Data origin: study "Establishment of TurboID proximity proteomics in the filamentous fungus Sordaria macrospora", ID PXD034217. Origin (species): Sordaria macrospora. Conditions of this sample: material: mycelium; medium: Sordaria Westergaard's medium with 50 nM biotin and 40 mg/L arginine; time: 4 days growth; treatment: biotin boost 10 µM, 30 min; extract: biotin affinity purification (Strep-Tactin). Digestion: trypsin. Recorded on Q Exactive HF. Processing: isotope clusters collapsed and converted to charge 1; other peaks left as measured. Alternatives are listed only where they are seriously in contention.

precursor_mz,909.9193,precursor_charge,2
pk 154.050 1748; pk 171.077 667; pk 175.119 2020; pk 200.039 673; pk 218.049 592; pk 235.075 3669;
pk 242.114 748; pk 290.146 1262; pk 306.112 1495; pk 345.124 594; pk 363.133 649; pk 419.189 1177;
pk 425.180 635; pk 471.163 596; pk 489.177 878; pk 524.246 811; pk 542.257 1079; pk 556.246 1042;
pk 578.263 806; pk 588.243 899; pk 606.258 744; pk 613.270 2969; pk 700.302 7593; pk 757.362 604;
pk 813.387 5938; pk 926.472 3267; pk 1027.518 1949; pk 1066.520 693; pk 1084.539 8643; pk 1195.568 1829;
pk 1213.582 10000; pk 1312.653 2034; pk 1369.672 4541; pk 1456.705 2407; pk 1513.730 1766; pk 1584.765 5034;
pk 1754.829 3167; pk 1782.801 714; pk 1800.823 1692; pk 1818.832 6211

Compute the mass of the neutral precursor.
Using (m/z − 1.00728) × 2, the mass is 1817.824 Da.

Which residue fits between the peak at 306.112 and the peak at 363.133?
The residue mass of glycine (G) is 57.021, which matches the gap of 57.021.

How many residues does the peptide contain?
Length: 18 residues.

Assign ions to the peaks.
b2-64 (171.077), y1 (175.119), b2 (235.075), b3-64 (242.114), y2 (290.146), b3 (306.112), b4-18 (345.124), b4 (363.133), y3 (419.189), b6-18 (489.177), b7-64 (542.257), y4 (556.246), a7 (578.263), b7-18 (588.243), b7 (606.258), y5 (613.270), y6 (700.302), y15^2 (757.362), y7 (813.387), y8 (926.472), y9 (1027.518), y10-18 (1066.520), y10 (1084.539), y11-18 (1195.568), y11 (1213.582), y12 (1312.653), y13 (1369.672), y14 (1456.705), y15 (1513.730), y16 (1584.765), p (1818.832)

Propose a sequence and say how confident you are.
SM(+15.99)AGSGVEGTIISGHEDR (99%)